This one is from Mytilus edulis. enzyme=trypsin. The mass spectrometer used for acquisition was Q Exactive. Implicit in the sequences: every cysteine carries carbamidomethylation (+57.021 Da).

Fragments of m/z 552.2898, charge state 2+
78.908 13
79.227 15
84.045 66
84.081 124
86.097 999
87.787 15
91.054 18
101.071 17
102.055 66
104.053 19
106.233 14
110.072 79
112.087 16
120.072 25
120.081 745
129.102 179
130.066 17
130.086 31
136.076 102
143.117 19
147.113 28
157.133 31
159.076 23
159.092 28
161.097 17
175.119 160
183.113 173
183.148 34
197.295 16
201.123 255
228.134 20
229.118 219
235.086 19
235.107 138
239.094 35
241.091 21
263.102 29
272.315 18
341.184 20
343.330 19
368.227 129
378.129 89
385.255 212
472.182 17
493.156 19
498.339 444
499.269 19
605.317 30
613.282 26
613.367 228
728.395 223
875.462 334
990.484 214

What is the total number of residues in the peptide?
A total of 9 residues.

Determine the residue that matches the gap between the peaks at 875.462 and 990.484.
The separation is 115.022, consistent with aspartate (D) at residue mass 115.027.

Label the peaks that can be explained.
175.119  y1
385.255  y3
498.339  y4
613.367  y5
728.395  y6
875.462  y7
990.484  y8
229.118  b2
368.227  y3-NH3
201.123  a2
235.107  internal DF-CO
263.102  internal DF
378.129  internal DFD
493.156  internal DFDD
86.097  imm. L/I
112.087  imm. R-NH3
120.081  imm. F

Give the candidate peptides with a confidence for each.
LDFDDLPLR (0.99)

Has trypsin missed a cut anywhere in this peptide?
No site was missed.

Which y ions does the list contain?
y1, y3, y4, y5, y6, y7 and y8.